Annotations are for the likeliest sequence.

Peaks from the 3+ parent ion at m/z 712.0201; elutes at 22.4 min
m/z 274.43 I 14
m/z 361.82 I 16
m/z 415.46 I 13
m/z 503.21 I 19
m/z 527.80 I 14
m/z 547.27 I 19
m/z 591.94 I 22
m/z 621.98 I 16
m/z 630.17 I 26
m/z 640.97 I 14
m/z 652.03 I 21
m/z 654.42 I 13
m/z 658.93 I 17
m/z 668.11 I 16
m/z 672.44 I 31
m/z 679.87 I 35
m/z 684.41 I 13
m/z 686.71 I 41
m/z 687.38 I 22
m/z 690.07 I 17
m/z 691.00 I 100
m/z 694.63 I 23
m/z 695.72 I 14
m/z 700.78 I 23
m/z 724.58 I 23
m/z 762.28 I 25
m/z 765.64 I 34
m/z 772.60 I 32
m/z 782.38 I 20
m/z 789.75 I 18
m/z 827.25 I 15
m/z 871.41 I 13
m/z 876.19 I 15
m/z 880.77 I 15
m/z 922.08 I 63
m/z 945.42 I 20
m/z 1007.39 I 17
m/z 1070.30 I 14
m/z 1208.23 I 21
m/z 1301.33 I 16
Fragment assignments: 503.21 -> y4 | 691.00 -> y6 | 762.28 -> y7 | 880.77 -> y17++ | 547.27 -> b6 | 630.17 -> b13++ | 686.71 -> b14++ | 772.60 -> b16++ | 871.41 -> y17-H2O++ | 922.08 -> b19-H2O++
Likeliest peptide: SMGVTAEKDSGPVLATSNDVR
Probability correct: 0.90
Elemental formula: C87H148N26O34S
Monoisotopic mass: 2133.0372 Da
Share of listed intensity explained: 38%
Backbone bonds with an ion: 7 of 20
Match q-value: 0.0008
Taxon: Trichococcus patagoniensis

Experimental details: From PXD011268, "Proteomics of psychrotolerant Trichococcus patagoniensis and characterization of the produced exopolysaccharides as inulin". The sample was obtained from Trichococcus patagoniensis. Digestion was done with trypsin. Mass spectrometer LTQ Orbitrap, fragmentation CID. Low-resolution MS/MS; allow 0.5 m/z on fragment masses.